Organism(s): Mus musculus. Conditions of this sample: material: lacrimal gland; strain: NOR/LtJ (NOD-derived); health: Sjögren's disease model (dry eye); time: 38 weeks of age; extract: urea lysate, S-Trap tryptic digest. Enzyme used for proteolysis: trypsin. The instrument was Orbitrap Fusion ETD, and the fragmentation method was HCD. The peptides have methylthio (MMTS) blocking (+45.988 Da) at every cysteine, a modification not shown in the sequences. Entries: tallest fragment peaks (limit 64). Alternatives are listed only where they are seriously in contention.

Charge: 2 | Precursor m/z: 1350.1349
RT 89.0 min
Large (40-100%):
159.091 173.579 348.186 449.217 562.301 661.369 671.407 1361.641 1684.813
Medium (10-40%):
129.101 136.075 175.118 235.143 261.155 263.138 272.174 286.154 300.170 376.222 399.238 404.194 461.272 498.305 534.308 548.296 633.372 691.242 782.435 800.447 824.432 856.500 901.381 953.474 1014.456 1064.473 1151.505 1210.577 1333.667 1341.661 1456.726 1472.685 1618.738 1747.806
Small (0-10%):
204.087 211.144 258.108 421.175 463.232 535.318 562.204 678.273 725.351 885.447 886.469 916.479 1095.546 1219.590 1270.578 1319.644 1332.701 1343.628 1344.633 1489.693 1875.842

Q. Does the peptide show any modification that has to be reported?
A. Modifications to report: none.

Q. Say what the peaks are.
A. 261.155 is y2, 348.186 is y3, 461.272 is y4, 671.407 is y6, 800.447 is y7, 1064.473 is y9, 1151.505 is y10, 1361.641 is y12, 1489.693 is y13, 1618.738 is y14, 1875.842 is y16, 263.138 is b2, 449.217 is b3, 562.301 is b4, 661.369 is b5, 824.432 is b6, 953.474 is b7, 1210.577 is b9, 129.101 is y1-H2O, 782.435 is y7-H2O, 1343.628 is y12-H2O, 1472.685 is y13-NH3, 235.143 is a2, 534.308 is a4, 633.372 is a5, 211.144 is int PL, 258.108 is int EQ, 272.174 is int WL-CO, 286.154 is int VW, 300.170 is int WL, 376.222 is int LVY, 399.238 is int VWL, 498.305 is int VWLV, 691.242 is int PLSCDE, 136.075 is immonium Y, 159.091 is immonium W, 1344.633 is y12-H2O isotope

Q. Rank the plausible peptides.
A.
  YVWLVYEQEQPLSCDEPILSNK: high

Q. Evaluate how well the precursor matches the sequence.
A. The deviation from the calculated m/z of 1350.1402 is -3.9 ppm.

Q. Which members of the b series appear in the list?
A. b2, b3, b4, b5, b6, b7 and b9.

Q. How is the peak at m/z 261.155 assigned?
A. The peak at m/z 261.155 is the ion y2, which here means the last 2 residues (NK), charge 1+.

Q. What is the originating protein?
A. Phosphatidylethanolamine-binding protein 1 (Pebp1, P70296), residues 120 to 141.